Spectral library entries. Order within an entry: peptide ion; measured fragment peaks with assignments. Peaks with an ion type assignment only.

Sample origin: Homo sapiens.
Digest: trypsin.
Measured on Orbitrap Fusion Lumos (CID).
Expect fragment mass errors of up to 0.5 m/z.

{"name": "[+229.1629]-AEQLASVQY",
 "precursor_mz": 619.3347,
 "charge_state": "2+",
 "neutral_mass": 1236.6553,
 "ions": [[292.11, 20, "y2-H2O"], [310.15, 33, "y2"], [409.24, 6, "y3"], [496.24, 11, "y4"], [567.21, 4, "y5"], [610.29, 18, "p-H2O 2+"], [671.46, 8, "b4"], [742.47, 31, "b5"], [743.51, 2, "b5 isotope"], [811.50, 15, "b6-H2O"], [829.50, 28, "b6"], [830.38, 1, "b6 isotope"], [910.60, 7, "b7-H2O"], [928.54, 100, "b7"], [929.64, 6, "b7 isotope"], [1056.54, 3, "b8"]]}
Confidence: 0.99

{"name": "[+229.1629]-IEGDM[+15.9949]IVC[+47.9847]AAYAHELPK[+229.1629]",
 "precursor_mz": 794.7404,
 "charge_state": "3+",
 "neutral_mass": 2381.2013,
 "ions": [[343.34, 12, "b1"], [376.29, 10, "y1"], [462.50, 39, "y6 2+"], [472.38, 17, "b2"], [473.32, 85, "y2"], [474.28, 17, "y2 isotope"], [501.26, 5, "a3"], [543.84, 85, "y7 2+"], [579.48, 100, "y8 2+"], [586.48, 19, "y3"], [587.37, 7, "y3 isotope"], [614.69, 49, "y9 2+"], [644.35, 13, "b4"], [690.57, 79, "y10 2+"], [715.44, 15, "y4"], [716.50, 5, "y4 isotope"], [740.09, 31, "y11 2+"], [852.52, 5, "y5"], [870.14, 12, "y13 2+"], [899.20, 19, "b14 2+"], [904.46, 27, "b6"], [923.61, 8, "y6"], [956.05, 23, "y15 2+"], [985.61, 7, "b7-H2O"], [986.55, 5, "b7-H2O isotope"], [1003.50, 80, "b7"], [1004.53, 40, "b7 isotope"], [1020.73, 17, "y16 2+"], [1154.50, 10, "b8"], [1225.57, 17, "b9"], [1226.68, 6, "b9 isotope"], [1296.62, 20, "b10"], [1297.69, 14, "b10 isotope"], [1460.66, 5, "y11-H2O"]]}
Confidence: 0.90

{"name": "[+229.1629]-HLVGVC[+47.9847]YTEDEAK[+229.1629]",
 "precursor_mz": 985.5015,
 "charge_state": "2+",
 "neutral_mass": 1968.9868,
 "ions": [[339.23, 4, "a1"], [367.24, 21, "b1"], [376.32, 23, "y1"], [447.38, 17, "y2"], [452.34, 7, "a2"], [480.36, 42, "b2"], [481.29, 3, "b2 isotope"], [551.42, 3, "a3"], [576.40, 23, "y3"], [579.36, 70, "b3"], [580.34, 8, "b3 isotope"], [636.47, 20, "b4"], [691.39, 42, "y4"], [692.35, 3, "y4 isotope"], [707.49, 12, "a5"], [735.49, 100, "b5"], [736.51, 12, "b5 isotope"], [820.44, 19, "y5"], [821.41, 4, "y5 isotope"], [886.51, 7, "b6"], [903.52, 4, "y6-H2O"], [921.47, 90, "y6"], [922.37, 12, "y6 isotope"], [976.44, 19, "p-H2O 2+"], [1021.54, 5, "a7"], [1049.54, 17, "b7"], [1050.57, 3, "b7 isotope"], [1066.52, 5, "y7-H2O"], [1084.54, 32, "y7"], [1085.53, 3, "y7 isotope"], [1132.56, 4, "b8-H2O"], [1217.56, 11, "y8-H2O"], [1235.56, 77, "y8"], [1236.53, 11, "y8 isotope"], [1279.63, 8, "b9"], [1334.60, 4, "y9"], [1373.59, 4, "y10-H2O"], [1391.66, 36, "y10"], [1392.60, 4, "y10 isotope"], [1394.61, 16, "b10"], [1472.60, 3, "y11-H2O"], [1490.71, 30, "y11"], [1491.71, 3, "y11 isotope"], [1523.77, 6, "b11"], [1594.71, 12, "b12"], [1595.66, 3, "b12 isotope"], [1603.79, 10, "y12"], [1604.73, 3, "y12 isotope"]]}
Confidence: 0.90

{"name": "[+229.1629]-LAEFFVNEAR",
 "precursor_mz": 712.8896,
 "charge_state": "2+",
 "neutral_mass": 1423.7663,
 "ions": [[246.11, 41, "y2"], [315.31, 10, "a1"], [343.23, 23, "b1"], [414.27, 27, "b2"], [489.30, 9, "y4"], [543.34, 51, "b3"], [570.24, 7, "y5-H2O"], [588.29, 12, "y5"], [662.36, 7, "a4"], [690.45, 52, "b4"], [691.30, 25, "b4 isotope"], [704.09, 26, "p-H2O 2+"], [735.33, 11, "y6"], [837.53, 84, "b5"], [882.44, 85, "y7"], [883.28, 8, "y7 isotope"], [908.51, 9, "a6"], [936.53, 51, "b6"], [937.58, 10, "b6 isotope"], [993.51, 8, "y8-H2O"], [1011.47, 40, "y8"], [1050.60, 22, "b7"], [1082.54, 85, "y9"], [1151.58, 6, "a8"], [1179.64, 100, "b8"], [1180.60, 8, "b8 isotope"], [1250.61, 20, "b9"]]}
Confidence: 0.99